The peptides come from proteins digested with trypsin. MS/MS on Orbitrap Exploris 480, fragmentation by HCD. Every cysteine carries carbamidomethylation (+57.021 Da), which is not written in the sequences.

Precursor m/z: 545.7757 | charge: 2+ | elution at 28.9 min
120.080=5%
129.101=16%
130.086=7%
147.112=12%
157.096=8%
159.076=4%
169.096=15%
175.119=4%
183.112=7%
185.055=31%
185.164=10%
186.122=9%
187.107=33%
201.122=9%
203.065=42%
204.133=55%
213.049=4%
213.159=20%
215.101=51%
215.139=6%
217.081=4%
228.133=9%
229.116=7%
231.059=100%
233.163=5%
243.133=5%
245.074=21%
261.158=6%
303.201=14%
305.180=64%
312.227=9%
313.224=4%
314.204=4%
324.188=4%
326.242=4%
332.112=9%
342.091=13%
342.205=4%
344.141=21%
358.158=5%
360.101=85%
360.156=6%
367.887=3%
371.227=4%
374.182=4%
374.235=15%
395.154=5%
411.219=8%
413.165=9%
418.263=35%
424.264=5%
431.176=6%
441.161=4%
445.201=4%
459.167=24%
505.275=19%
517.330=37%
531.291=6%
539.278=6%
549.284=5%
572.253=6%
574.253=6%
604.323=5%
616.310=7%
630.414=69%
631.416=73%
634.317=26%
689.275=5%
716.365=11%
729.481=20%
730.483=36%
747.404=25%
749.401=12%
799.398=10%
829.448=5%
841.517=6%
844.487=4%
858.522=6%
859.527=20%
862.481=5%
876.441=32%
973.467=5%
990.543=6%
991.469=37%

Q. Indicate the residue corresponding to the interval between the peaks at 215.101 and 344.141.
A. The interval measures 129.040 and matches glutamate (E), residue mass 129.043.

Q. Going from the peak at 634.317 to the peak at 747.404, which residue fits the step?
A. Taking the difference yields 113.087, in agreement with leucine or isoleucine (L/I), residue mass 113.084.

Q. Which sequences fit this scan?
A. VDELEMAVGK (confident)

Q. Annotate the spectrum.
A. 129.101 y1-H2O; 130.086 y1-NH3; 147.112 y1; 186.122 y2-H2O; 187.107 a2; 204.133 y2; 215.101 b2; 228.133 internal AVG; 303.201 y3; 344.141 b3; 358.158 internal DEL; 374.235 y4; 505.275 y5; 616.310 y6-H2O; 634.317 y6; 747.404 y7; 876.441 y8; 973.467 y9-H2O; 991.469 y9

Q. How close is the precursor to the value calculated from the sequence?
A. The calculated m/z equals 545.7761; accordingly, the error equals -0.7 ppm.